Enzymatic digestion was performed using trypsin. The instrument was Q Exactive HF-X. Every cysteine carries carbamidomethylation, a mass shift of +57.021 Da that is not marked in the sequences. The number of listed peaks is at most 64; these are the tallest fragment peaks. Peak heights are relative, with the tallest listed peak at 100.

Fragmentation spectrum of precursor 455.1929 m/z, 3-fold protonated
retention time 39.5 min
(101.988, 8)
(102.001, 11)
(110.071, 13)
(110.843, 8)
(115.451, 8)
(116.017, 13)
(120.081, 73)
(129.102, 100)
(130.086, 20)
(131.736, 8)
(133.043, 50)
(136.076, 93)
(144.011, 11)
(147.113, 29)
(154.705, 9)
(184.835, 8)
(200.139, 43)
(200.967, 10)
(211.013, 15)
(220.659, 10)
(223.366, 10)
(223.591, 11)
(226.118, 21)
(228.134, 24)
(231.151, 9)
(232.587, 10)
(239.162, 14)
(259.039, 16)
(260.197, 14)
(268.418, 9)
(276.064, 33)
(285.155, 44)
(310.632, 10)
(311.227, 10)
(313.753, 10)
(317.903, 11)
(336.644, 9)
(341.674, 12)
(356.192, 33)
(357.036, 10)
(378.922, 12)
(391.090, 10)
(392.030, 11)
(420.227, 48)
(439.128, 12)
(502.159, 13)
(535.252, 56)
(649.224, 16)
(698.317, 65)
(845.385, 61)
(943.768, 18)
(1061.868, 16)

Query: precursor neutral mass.
1362.557 Da; that is (m/z − 1.00728) times 3.

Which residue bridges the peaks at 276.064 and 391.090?
It works out to 115.026, which fits aspartate (D) (residue mass 115.027).

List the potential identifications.
CDDKFYDCLK, probability 99%

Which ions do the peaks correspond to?
ion	m/z
Imm-F	120.08
y1-H2O	129.10
y1-NH3	130.09
a1	133.04
Imm-Y	136.08
y1	147.11
y2	260.20
b2	276.06
b3	391.09
y3	420.23
internal-YDC	439.13
b4-NH3	502.16
y4	535.25
b5-NH3	649.22
y5	698.32
y6	845.39

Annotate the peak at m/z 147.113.
The ion y1 gives the peak at m/z 147.113; it corresponds to the last residue (K), charge 1+.

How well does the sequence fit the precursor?
A theoretical m/z of 455.1934 puts the error at -1.1 ppm.

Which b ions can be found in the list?
b2 and b3.